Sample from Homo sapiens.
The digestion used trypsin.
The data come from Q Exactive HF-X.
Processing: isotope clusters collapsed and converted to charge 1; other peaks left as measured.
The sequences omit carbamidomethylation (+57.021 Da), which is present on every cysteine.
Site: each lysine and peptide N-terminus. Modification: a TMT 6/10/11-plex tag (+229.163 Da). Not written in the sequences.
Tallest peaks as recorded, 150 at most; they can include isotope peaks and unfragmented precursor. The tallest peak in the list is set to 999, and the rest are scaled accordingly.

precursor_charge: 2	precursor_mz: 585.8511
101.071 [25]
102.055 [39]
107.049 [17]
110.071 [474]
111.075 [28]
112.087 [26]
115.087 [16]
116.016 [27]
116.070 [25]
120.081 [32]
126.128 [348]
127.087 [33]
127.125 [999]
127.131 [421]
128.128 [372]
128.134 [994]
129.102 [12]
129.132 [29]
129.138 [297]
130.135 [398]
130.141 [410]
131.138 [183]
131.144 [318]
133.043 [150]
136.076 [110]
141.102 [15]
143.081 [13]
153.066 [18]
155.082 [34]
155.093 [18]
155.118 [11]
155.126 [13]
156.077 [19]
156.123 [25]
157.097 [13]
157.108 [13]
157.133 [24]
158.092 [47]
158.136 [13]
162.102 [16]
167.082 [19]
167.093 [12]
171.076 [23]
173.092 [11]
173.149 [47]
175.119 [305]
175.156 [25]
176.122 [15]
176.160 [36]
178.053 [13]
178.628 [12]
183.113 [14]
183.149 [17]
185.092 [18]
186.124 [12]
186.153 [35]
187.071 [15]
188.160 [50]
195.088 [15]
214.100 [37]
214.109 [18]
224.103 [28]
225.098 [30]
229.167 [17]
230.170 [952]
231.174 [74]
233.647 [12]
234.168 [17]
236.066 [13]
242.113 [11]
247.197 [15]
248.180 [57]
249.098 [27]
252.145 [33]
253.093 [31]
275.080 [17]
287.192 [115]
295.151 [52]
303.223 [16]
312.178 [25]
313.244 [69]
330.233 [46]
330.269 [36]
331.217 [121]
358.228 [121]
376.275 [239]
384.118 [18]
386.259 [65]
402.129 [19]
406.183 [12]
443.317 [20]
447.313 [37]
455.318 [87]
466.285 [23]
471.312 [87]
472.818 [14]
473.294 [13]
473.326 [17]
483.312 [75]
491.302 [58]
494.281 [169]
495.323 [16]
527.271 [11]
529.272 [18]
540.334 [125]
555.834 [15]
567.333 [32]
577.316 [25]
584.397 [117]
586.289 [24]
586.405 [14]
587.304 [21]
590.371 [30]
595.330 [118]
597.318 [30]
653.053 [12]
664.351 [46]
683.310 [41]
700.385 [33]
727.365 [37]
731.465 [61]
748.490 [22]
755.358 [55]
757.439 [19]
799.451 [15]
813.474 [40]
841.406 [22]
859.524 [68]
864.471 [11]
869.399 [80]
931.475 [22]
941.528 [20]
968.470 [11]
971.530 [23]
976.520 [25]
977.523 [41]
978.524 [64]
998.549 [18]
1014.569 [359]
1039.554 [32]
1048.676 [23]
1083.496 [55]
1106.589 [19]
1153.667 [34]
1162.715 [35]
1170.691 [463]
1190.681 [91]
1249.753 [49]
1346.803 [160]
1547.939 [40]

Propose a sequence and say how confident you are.
QILFQHR
Conf.: 85%

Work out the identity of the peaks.
m/z 127.13: reporter
m/z 128.13: reporter
m/z 230.17: whole tag
m/z 110.07: imm(H)
m/z 1170.69: precursor
m/z 127.13: reporter
m/z 130.14: reporter
m/z 130.14: reporter
m/z 128.13: reporter
m/z 126.13: reporter
m/z 131.14: reporter
m/z 175.12: y1
m/z 129.14: reporter
m/z 131.14: reporter
m/z 358.23: b1
m/z 471.31: b2
m/z 231.17: whole tag M+1
m/z 859.52: b5
m/z 731.47: b4
m/z 295.15: y2-17
m/z 158.09: y1-17
m/z 330.23: a1
m/z 813.47: y6
m/z 700.39: y5
m/z 120.08: imm(F)
m/z 129.13: reporter
m/z 111.08: imm(H) M+1
m/z 112.09: imm(R-17)
m/z 101.07: imm(Q)
m/z 312.18: y2
m/z 443.32: a2
m/z 176.12: y1 M+1
m/z 157.11: y1-18

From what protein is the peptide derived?
E3 UFM1-protein ligase 1 (UFL1, O94874), residues 663 to 669.

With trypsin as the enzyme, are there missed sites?
There are none.

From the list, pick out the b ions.
b1, b2, b4 and b5.